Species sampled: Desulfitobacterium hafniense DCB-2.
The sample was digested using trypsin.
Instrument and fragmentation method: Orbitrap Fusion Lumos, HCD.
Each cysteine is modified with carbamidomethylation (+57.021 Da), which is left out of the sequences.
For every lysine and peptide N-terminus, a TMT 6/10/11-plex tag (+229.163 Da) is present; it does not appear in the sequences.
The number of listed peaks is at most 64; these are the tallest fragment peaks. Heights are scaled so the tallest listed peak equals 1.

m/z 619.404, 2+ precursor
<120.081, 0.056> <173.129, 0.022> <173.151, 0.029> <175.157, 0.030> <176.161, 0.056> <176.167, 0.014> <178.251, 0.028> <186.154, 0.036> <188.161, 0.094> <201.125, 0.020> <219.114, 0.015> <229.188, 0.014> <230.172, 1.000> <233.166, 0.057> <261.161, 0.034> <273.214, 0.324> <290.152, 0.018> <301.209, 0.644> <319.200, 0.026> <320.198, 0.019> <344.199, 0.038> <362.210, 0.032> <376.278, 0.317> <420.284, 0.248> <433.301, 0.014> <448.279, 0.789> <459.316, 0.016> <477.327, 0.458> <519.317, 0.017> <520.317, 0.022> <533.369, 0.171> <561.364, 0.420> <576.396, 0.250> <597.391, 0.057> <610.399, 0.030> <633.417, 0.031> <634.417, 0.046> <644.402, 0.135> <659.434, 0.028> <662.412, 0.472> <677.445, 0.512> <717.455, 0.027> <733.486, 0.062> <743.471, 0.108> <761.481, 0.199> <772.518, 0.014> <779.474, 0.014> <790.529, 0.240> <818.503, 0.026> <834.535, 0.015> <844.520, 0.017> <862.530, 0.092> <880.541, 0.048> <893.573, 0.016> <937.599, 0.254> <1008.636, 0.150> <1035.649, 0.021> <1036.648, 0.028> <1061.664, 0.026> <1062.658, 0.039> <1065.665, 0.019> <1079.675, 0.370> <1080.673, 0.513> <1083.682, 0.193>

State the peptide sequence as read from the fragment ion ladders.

Converting the precursor at m/z 619.404 (2+) to neutral mass gives 1236.793 Da.

Stepping through the y ions from the C-terminus, beginning from water plus a proton (19.018):
y1 376.278: +357.260 = K(+229.16)
y2 477.327: +101.049 = T
y3 576.396: +99.069 = V
y4 677.445: +101.049 = T
y5 790.529: +113.084 = L/I
y6 937.599: +147.070 = F
What is left from the last y ion to MH+: 300.20 = A with the terminal +229.16

From the N-terminus, the b series, with one proton (1.007) as its origin:
b1 301.209: +300.202 = A with the terminal +229.16
b2 448.279: +147.070 = F
b3 561.364: +113.085 = L/I
b4 662.412: +101.048 = T
b5 761.481: +99.069 = V
b6 862.530: +101.049 = T
MH+ less water exceeds the last b ion by 357.26, corresponding to K(+229.16)

The matched peptide is AFITVTK, calculated mass 1236.785 Da. The steps do not tell L from I, so the letters chosen there are not shown by the ladders.

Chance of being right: 99%
Ion assignments: 376.278 [y1 +K], 477.327 [y2 +T], 576.396 [y3 +V], 677.445 [y4 +T], 790.529 [y5 +I], 937.599 [y6 +F], 301.209 [b1 +A], 448.279 [b2 +F], 561.364 [b3 +I], 662.412 [b4 +T], 761.481 [b5 +V], 862.530 [b6 +T], 459.316 [y2-H2O], 659.434 [y4-H2O], 772.518 [y5-H2O], 644.402 [b4-H2O], 743.471 [b5-H2O], 844.520 [b6-H2O], 273.214 [a1], 420.284 [a2], 533.369 [a3], 634.417 [a4], 733.486 [a5], 834.535 [a6], 610.399 [p-H2O++], 173.129 [int. TV-CO], 201.125 [int. TV], 233.166 [int. FI-CO], 261.161 [int. FI], 344.199 [int. FIT-H2O], 362.210 [int. FIT], 120.081 [imm(F)], 230.172 [whole tag]